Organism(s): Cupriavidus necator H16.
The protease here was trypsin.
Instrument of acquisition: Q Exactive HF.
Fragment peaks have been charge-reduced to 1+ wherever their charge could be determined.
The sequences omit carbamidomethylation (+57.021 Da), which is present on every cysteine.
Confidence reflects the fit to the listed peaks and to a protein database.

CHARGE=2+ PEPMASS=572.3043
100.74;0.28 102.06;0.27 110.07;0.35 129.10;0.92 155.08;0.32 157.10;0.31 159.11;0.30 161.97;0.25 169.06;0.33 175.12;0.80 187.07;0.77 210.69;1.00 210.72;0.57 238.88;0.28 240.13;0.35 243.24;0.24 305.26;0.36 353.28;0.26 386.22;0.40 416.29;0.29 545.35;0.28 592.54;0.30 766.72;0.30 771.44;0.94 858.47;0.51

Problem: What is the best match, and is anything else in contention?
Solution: EGVSPEELKR (0.99)

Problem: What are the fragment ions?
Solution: 771.44 -> y6 | 129.10 -> GV-28 internal | 175.12 -> y1 | 187.07 -> b2 | 858.47 -> y7 | 386.22 -> y6^2+ | 169.06 -> b2-18 | 157.10 -> GV internal | 416.29 -> y3 | 545.35 -> y4 | 102.06 -> a1

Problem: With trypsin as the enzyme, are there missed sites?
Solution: The peptide has 1, after K9.

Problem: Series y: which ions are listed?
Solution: y1, y3, y4, y6 and y7.

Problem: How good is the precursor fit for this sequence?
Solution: theoretical_mz=572.3039; error=+0.8 ppm.